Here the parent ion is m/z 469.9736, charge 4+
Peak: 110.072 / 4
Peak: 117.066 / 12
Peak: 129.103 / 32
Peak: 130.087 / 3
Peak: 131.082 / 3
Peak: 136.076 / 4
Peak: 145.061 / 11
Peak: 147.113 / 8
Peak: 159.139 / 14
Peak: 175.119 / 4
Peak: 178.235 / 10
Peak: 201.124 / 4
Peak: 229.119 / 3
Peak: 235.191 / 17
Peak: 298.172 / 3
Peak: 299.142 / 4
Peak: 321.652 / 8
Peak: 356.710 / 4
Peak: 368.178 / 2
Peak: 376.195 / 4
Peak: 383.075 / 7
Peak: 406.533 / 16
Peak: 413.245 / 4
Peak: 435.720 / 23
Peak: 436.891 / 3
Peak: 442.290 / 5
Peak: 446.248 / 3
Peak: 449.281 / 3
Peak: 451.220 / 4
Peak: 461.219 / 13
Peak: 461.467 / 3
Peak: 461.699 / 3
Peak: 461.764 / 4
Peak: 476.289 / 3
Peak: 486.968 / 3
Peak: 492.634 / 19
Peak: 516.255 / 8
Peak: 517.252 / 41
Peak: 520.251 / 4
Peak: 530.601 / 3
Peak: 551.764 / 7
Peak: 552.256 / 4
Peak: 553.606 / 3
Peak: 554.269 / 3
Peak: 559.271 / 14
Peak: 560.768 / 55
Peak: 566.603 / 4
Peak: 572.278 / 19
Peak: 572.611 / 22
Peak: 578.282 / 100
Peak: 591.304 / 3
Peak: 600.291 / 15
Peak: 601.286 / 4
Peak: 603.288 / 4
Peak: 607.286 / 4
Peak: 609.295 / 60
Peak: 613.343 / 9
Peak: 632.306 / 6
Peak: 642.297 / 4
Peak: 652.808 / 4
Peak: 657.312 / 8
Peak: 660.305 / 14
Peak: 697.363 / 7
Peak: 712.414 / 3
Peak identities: 175.119 is y1 +R | 376.195 is y4 +GSG | 520.251 is y6 +GS | 657.312 is y7 +H | 435.720 is y9++ +GR | 517.252 is y10++ +Y | 560.768 is y11++ +S | 609.295 is y12++ +P | 406.533 is y12+++ | 652.808 is y13++ +S | 559.271 is y16+++ +SRQ | 578.282 is y17+++ +G | 607.286 is y18+++ +S | 145.061 is b2 +GS | 660.305 is b7 | 551.764 is y11-H2O++ | 552.256 is y11-NH3++ | 600.291 is y12-H2O++ | 642.297 is b7-H2O | 321.652 is b7-H2O++ | 117.066 is a2 | 110.072 is Imm-H | 136.076 is Imm-Y
Peptide matches: {"GSGSRQSPSYGRHGSGSGR": 0.99}
Calculated mass: 1875.8684 Da
Share of listed intensity explained: 60%
Source protein: Hornerin (HRNR, Q86YZ3)
Organism: Homo sapiens
Order not shown by the fragments: S4-Q6, G11-R12, G14-S15, G16-G18

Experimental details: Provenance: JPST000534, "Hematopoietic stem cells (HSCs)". The biological material was derived from Mus musculus. Recorded for this sample: material: hematopoietic stem cells. The protein sample was treated with trypsin for digestion. Acquisition was done on Orbitrap Fusion Lumos.